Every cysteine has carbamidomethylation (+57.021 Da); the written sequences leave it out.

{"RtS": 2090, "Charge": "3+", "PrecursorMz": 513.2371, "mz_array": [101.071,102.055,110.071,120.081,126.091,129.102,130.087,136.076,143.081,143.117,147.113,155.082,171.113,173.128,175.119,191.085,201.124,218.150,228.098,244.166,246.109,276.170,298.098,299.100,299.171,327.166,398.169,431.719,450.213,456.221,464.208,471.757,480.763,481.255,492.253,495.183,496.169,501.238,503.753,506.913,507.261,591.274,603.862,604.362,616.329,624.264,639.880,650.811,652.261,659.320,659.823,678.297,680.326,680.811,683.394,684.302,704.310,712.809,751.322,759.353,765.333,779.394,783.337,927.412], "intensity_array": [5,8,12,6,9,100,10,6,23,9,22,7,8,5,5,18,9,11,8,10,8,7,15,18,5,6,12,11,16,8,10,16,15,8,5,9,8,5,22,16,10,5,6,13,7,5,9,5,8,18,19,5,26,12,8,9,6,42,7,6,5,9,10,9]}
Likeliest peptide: LGGEKEVM(+15.99)QNCEK
ID confidence: highly likely
Formula: C61H104N18O24S2
Intensity explained: 32%
Observed mass: 1536.689 Da
Annotated peaks:
m/z 101.071: immonium Q
m/z 102.055: immonium E
m/z 129.102: y1-H2O+
m/z 130.087: y1-NH3+
m/z 143.117: a2+
m/z 147.113: y1+
m/z 171.113: b2+
m/z 591.274: y9++
m/z 678.297: y5+
m/z 680.811: y12-CH4SO++
m/z 684.302: y11++
m/z 704.310: y12-NH3++
m/z 712.809: y12++

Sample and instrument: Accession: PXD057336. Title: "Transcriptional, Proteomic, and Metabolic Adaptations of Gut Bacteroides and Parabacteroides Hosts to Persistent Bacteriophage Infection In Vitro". The enzyme used for digestion was trypsin. Run on Orbitrap Exploris 480, fragmented with HCD.